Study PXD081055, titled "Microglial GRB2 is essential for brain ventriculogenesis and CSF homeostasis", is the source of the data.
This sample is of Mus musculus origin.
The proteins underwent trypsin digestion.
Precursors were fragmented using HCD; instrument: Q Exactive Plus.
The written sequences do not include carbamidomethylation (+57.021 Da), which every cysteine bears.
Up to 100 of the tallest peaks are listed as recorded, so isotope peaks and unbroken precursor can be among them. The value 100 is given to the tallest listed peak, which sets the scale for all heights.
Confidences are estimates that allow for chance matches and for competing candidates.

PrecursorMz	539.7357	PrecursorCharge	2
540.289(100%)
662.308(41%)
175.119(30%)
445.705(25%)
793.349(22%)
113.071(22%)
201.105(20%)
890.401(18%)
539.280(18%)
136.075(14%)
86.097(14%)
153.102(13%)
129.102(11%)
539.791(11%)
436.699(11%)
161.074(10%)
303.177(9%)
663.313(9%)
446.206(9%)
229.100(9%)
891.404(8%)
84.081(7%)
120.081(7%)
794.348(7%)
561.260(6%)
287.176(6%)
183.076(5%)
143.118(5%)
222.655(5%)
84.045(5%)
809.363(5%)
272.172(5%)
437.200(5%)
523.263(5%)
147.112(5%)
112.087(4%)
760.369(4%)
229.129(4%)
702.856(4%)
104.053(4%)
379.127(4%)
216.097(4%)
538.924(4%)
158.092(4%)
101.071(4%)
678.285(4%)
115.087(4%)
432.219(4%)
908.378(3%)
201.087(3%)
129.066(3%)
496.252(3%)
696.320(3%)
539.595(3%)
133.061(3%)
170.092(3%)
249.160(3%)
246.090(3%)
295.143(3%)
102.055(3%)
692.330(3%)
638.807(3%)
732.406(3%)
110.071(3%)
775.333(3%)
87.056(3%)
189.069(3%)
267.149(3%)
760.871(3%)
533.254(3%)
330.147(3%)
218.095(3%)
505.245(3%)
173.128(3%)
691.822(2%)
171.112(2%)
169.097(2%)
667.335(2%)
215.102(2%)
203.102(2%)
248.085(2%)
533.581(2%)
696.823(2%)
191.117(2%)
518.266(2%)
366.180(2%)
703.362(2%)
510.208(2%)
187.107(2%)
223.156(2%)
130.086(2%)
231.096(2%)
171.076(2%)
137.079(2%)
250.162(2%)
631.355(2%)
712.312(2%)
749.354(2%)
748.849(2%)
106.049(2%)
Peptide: GMPMTEEQR (almost certain)
Calculated monoisotopic mass: 1077.4583 Da
Explained intensity: 36%
Backbone bonds with an ion: 7 of 8
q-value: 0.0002
Species: Mus musculus
Measured neutral mass: 1077.457 Da
Labelled peaks: 662.308 y5, 175.119 y1, 445.705 y7++, 793.349 y6, 890.401 y7, 436.699 y7-H2O++, 161.074 a2, 303.177 y2, 663.313 y5 13C, 446.206 y7++ 13C, 891.404 y7 13C, 794.348 y6 13C, 561.260 y4, 84.045 Imm-E-H2O, 437.200 y7-H2O++ 13C, 112.087 Imm-R-NH3, 104.053 Imm-M, 158.092 y1-NH3, 101.071 Imm-Q, 432.219 y3, 102.055 Imm-E, 775.333 y6-H2O, 189.069 b2, 330.147 internal-PMT